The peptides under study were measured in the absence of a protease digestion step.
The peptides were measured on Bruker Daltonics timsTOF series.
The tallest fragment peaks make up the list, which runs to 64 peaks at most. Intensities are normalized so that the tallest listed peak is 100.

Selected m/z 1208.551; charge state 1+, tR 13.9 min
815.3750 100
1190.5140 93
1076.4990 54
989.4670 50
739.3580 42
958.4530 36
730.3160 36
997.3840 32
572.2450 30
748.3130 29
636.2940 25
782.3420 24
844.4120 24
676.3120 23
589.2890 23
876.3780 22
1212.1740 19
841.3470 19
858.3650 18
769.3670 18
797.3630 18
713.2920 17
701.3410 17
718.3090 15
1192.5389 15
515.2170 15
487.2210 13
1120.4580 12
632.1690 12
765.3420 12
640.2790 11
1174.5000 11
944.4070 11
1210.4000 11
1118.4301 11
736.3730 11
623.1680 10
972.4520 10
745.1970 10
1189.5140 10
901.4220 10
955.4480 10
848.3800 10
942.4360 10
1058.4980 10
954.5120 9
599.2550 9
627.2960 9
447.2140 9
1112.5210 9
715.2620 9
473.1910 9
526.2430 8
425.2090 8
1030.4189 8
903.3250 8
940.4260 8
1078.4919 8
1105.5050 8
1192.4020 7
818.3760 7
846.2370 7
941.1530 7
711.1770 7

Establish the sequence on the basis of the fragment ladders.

From precursor m/z 1208.551 and charge 1+, the neutral mass comes to 1207.544 Da.

The y series goes from the C-terminus, and its starting value is water plus a proton (19.018):
y 589.2890: +570.2712 = an open gap
y 676.3120: +87.0230 = S
y 844.4120: +168.1000 = a mass that would fit A + P
y 901.4220: +57.0100 = G
y 958.4530: +57.0310 = G
Last y ion to MH+: 250.10 = a mass that would fit S + Y

Start at 1.007 (a proton) and follow the b series from the N-terminus:
b 748.3130: +747.3057 = an open gap
b 876.3780: +128.0650 = Q
b 989.4670: +113.0890 = L/I
b 1076.4990: +87.0320 = S
Spacing between the final b ion and MH+ minus water: 114.04 = a gap consistent with N, or G + G

b 748.3130 plus y 589.2890 differs from the neutral mass plus two protons by 128.04 = Q

That gives [gap 250.10]GG[gap 168.1000]SQQLS[gap 114.04]; these steps do not settle the rest. Mass does not tell L from I, so L stands for either.

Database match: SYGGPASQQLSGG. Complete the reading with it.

The gap of 250.10 is SY, calculated 250.095.
The gap of 168.1000 is PA, calculated 168.090.
The gap of 114.04 is GG, calculated 114.043.
Whole peptide: calculated 1207.547 Da, measured 1207.544.

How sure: firm, 99%
Explained peaks: y6 = 589.29 | y7 = 676.31 | y9 = 844.41 | y10 = 901.42 | y11 = 958.45 | b8 = 748.31 | b9 = 876.38 | b10 = 989.47 | b11 = 1076.50 | y6-NH3 = 572.25 | y11-H2O = 940.43 | b6-H2O = 515.22 | b8-H2O = 730.32 | b9-H2O = 858.37 | b10-NH3 = 972.45 | b11-H2O = 1058.50 | a9 = 848.38 | parent-H2O = 1190.51